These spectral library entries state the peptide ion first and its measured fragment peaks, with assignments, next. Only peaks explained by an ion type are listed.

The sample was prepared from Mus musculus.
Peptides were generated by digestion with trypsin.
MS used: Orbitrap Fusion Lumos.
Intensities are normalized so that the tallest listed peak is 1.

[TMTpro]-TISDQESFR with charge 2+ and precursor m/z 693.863
Masse 112.086, Int. 0.08 imm. R-NH3;
Masse 120.080, Int. 0.29 imm. F;
Masse 158.092, Int. 0.18 y1-NH3;
Masse 175.119, Int. 0.72 y1;
Masse 305.160, Int. 0.12 y2-NH3;
Masse 305.214, Int. 0.52 intact tag;
Masse 406.262, Int. 0.24 b1;
Masse 409.219, Int. 0.33 y3;
Masse 519.345, Int. 0.10 b2;
Masse 538.261, Int. 0.07 y4;
Masse 606.377, Int. 0.09 b3;
Masse 648.309, Int. 0.13 y5-H2O;
Masse 649.294, Int. 0.15 y5-NH3;
Masse 666.320, Int. 1.00 y5;
Masse 721.404, Int. 0.25 b4;
Masse 781.346, Int. 0.08 y6;
Masse 849.463, Int. 0.07 b5;
Masse 868.380, Int. 0.10 y7;
Masse 978.506, Int. 0.07 b6;
Masse 981.464, Int. 0.07 y8
Match confidence: 0.99

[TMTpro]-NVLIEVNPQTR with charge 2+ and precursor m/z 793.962
Masse 158.092, Int. 0.16 y1-NH3;
Masse 175.119, Int. 0.52 y1;
Masse 305.214, Int. 1.00 intact tag;
Masse 391.261, Int. 0.09 a1;
Masse 419.257, Int. 0.57 b1;
Masse 484.251, Int. 0.33 y4-NH3;
Masse 490.331, Int. 0.17 a2;
Masse 501.278, Int. 0.50 y4;
Masse 518.325, Int. 0.27 b2;
Masse 598.294, Int. 0.27 y5-NH3;
Masse 631.410, Int. 0.39 b3;
Masse 714.389, Int. 0.44 y6;
Masse 744.493, Int. 0.22 b4;
Masse 843.430, Int. 0.21 y7;
Masse 873.537, Int. 0.27 b5;
Masse 956.510, Int. 0.12 y8;
Masse 1069.597, Int. 0.33 y9
Match confidence: 0.99

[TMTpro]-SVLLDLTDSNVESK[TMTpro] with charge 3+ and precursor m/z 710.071
Masse 189.087, Int. 0.02 internal-TD-CO;
Masse 197.128, Int. 0.02 internal-LT-H2O;
Masse 199.071, Int. 0.03 internal-TD-H2O;
Masse 201.123, Int. 0.10 internal-LD-CO;
Masse 202.082, Int. 0.05 internal-SN;
Masse 214.118, Int. 0.02 internal-NV;
Masse 215.139, Int. 0.03 internal-LT;
Masse 217.082, Int. 0.05 internal-TD;
Masse 229.118, Int. 0.11 internal-LD;
Masse 305.214, Int. 0.18 intact tag;
Masse 342.202, Int. 0.05 internal-LLD;
Masse 392.246, Int. 0.15 b1;
Masse 451.320, Int. 0.36 y1;
Masse 463.319, Int. 0.05 a2;
Masse 473.303, Int. 0.05 b2-H2O;
Masse 491.315, Int. 0.40 b2;
Masse 538.352, Int. 0.37 y2;
Masse 576.404, Int. 0.04 a3;
Masse 604.399, Int. 0.77 b3;
Masse 649.384, Int. 0.08 y3-H2O;
Masse 667.394, Int. 0.36 y3;
Masse 717.482, Int. 0.31 b4;
Masse 766.463, Int. 0.04 y4;
Masse 832.509, Int. 1.00 b5;
Masse 945.592, Int. 0.11 b6;
Masse 1046.643, Int. 0.05 b7;
Masse 1082.572, Int. 0.05 y7;
Masse 1161.665, Int. 0.03 b8
Match confidence: 0.99

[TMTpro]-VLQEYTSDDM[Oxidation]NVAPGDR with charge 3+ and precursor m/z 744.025
Masse 136.075, Int. 0.60 imm. Y;
Masse 158.092, Int. 0.13 y1-NH3;
Masse 175.119, Int. 0.64 y1;
Masse 305.214, Int. 0.36 intact tag;
Masse 376.287, Int. 0.25 a1;
Masse 404.282, Int. 1.00 b1;
Masse 427.193, Int. 0.29 y4-NH3;
Masse 444.219, Int. 0.99 y4;
Masse 515.257, Int. 0.82 y5;
Masse 517.366, Int. 0.63 b2;
Masse 645.424, Int. 0.48 b3;
Masse 728.365, Int. 0.13 y7;
Masse 774.467, Int. 0.76 b4;
Masse 811.406, Int. 0.17 y8-CH4SO;
Masse 937.529, Int. 0.23 b5;
Masse 1128.487, Int. 0.13 y11-CH4SO
Match confidence: 0.99

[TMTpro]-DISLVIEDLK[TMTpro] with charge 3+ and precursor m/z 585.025
Masse 305.214, Int. 0.16 intact tag;
Masse 358.161, Int. 0.06 internal-IED;
Masse 420.241, Int. 0.09 b1;
Masse 433.309, Int. 0.09 y1-H2O;
Masse 451.320, Int. 1.00 y1;
Masse 533.325, Int. 0.07 b2;
Masse 564.404, Int. 0.23 y2;
Masse 602.346, Int. 0.21 b3-H2O;
Masse 620.357, Int. 0.35 b3;
Masse 679.430, Int. 0.24 y3;
Masse 705.445, Int. 0.09 a4;
Masse 715.430, Int. 0.11 b4-H2O;
Masse 733.441, Int. 0.77 b4;
Masse 790.462, Int. 0.07 y4-H2O;
Masse 808.473, Int. 0.18 y4;
Masse 832.509, Int. 0.56 b5;
Masse 921.556, Int. 0.06 y5
Match confidence: 0.99